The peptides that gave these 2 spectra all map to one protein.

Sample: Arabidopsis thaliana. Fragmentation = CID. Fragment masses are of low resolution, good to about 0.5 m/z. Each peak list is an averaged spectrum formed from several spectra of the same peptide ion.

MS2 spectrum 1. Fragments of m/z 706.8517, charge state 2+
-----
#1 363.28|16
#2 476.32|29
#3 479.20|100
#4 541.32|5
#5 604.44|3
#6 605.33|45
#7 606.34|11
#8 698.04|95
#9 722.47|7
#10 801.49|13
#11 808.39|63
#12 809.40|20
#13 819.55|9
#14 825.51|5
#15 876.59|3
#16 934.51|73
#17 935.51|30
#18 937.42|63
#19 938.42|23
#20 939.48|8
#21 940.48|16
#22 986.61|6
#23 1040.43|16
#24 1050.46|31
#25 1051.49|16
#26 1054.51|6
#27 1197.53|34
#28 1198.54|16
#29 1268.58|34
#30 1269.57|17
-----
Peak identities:
y4	479.20
y7	808.39
y8	937.42
y9	1050.46
y10	1197.53
b2	363.28
b3	476.32
b4	605.33
b6	819.55
b7	934.51
b6-H2O	801.49
precursor-H2O²⁺	698.04
b4 iso1	606.34
y7 iso1	809.40
b7 iso1	935.51
y8 iso1	938.42
y9 iso1	1051.49
y10 iso1	1198.54
Proposed peptide: [iTRAQ4plex]-AFLETLDGSC[Carbamidomethyl]R (0.99)

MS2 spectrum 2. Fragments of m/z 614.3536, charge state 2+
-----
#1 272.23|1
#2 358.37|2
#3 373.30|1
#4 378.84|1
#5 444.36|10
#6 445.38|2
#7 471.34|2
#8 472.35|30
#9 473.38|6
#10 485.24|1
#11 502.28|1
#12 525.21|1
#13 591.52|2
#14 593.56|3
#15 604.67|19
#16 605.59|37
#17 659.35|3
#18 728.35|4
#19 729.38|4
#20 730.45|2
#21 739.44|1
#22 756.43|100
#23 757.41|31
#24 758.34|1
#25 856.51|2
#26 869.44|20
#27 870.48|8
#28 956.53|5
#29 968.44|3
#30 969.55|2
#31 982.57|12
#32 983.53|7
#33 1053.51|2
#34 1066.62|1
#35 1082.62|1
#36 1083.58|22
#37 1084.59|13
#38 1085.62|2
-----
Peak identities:
y2	272.23
y5	659.35
y6	756.43
y7	869.44
y8	982.57
b3	472.35
b5	729.38
b7	956.53
a3	444.36
precursor-H2O²⁺	605.59
b3 iso1	473.38
b5 iso1	730.45
y6 iso1	757.41
y7 iso1	870.48
y8 iso1	983.53
Proposed peptide: [iTRAQ4plex]-TILPC[Carbamidomethyl]NLPR (0.99)

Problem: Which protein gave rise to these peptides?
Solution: Porphobilinogen deaminase, chloroplastic (HEMC, Q43316).

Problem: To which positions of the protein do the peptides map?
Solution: TILPCNLPR (166-174), AFLETLDGSCR (307-317).

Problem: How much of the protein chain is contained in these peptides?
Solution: Together they cover 20 out of 382 residues (5%).